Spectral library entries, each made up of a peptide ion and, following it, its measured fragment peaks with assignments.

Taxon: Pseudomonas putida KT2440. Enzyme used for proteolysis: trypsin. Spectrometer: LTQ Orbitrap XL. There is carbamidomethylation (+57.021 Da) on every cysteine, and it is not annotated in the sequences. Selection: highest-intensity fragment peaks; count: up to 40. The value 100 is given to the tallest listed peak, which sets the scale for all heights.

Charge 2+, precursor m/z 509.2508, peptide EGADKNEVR
84.081 <22> [imm K-NH3]
110.072 <5>
129.102 <34>
141.103 <3>
148.059 <3>
175.119 <25> [y1]
187.071 <7> [b2]
263.089 <3>
274.189 <31> [y2]
323.186 <5> [y5++]
357.684 <1>
380.704 <5> [y6++]
403.233 <5> [y3]
426.680 <3>
444.732 <26> [y8++]
491.738 <5>
500.247 <100> [parent-H2O++]
517.271 <19> [y4]
645.366 <13> [y5]
760.389 <10> [y6]
Chance of being right: 0.99